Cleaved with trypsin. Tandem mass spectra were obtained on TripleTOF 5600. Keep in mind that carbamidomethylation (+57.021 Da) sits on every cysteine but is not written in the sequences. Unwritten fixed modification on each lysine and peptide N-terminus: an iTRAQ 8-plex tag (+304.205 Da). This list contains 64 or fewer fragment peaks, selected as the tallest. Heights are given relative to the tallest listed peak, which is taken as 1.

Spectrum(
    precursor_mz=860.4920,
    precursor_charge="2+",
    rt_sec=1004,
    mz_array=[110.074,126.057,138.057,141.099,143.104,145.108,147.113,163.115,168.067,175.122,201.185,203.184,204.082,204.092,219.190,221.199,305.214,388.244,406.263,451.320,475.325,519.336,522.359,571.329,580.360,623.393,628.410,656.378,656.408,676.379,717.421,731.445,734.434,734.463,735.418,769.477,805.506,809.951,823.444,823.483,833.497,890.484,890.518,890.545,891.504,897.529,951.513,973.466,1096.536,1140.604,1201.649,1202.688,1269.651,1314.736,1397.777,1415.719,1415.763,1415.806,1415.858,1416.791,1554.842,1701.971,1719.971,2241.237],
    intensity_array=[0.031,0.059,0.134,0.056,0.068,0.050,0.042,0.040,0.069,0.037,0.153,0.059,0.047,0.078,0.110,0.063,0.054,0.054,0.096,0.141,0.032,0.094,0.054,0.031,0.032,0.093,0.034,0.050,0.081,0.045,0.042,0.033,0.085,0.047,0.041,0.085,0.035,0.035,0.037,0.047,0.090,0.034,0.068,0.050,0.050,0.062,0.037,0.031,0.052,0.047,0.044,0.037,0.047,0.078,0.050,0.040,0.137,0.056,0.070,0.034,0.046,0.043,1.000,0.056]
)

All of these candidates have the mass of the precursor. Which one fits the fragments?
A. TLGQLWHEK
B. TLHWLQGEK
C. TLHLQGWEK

The answer is C. Match counts for b and y ions: 7 for A, 7 for B and 10 for C.

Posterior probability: 0.99
Peak assignments:
- 110.074: immonium H
- 406.263: b1
- 451.320: y1
- 519.336: b2
- 580.360: y2
- 628.410: a3
- 656.408: b3
- 769.477: b4
- 823.444: y4
- 897.529: b5
- 951.513: y5
- 1201.649: y7
- 1314.736: y8